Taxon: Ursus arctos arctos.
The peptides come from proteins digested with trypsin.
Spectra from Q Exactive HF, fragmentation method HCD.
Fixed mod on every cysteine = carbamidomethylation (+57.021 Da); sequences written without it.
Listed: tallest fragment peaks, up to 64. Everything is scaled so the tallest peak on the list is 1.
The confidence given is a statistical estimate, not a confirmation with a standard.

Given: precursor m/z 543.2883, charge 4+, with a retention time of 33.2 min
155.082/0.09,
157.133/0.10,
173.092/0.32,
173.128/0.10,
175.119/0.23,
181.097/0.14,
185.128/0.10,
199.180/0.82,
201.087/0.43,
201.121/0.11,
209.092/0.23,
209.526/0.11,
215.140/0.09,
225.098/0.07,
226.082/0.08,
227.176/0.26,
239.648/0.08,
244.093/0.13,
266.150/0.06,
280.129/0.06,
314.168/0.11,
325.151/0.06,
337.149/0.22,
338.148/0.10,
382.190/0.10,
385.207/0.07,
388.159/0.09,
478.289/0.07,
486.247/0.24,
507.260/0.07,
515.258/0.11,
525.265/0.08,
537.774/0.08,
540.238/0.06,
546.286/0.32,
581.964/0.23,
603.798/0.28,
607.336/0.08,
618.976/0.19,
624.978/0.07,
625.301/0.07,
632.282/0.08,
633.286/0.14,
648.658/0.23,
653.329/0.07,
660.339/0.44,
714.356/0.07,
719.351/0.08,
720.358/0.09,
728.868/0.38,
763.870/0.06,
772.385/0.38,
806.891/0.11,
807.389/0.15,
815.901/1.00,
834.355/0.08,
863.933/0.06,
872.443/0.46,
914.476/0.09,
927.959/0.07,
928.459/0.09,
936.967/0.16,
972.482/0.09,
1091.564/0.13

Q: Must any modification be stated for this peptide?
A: Nope.

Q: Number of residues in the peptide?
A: It has 18 residues.

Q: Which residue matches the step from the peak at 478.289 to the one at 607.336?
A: The observed gap, 129.047, agrees with the residue mass of glutamate (E), 129.043.

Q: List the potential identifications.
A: LLAELSSHLDQQVEEFRR, 0.99

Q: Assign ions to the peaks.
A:
internal-LA-CO 157.133
internal-AE-CO 173.092
internal-LS-CO 173.128
y1 175.119
internal-LA 185.128
a2 199.180
internal-AE 201.087
internal-LS 201.121
internal-SH 225.098
b2 227.176
y3++ 239.648
internal-DQ 244.093
y3 478.289
y11+++ 486.247
y12+++ 515.258
y8-NH3++ 537.774
y8++ 546.286
y14+++ 581.964
y9++ 603.798
y4 607.336
y15+++ 624.978
y16+++ 648.658
y10++ 660.339
y5-NH3 719.351
y11-NH3++ 720.358
y11++ 728.868
y12-NH3++ 763.870
y12++ 772.385
y13-H2O++ 806.891
y13-NH3++ 807.389
y13++ 815.901
y14-NH3++ 863.933
y14++ 872.443
y15-H2O++ 927.959
y15-NH3++ 928.459
y15++ 936.967
y16++ 972.482
y8 1091.564

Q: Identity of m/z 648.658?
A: It is y16+++ at m/z 648.658: the last 16 residues (AELSSHLDQQVEEFRR), charge 3+.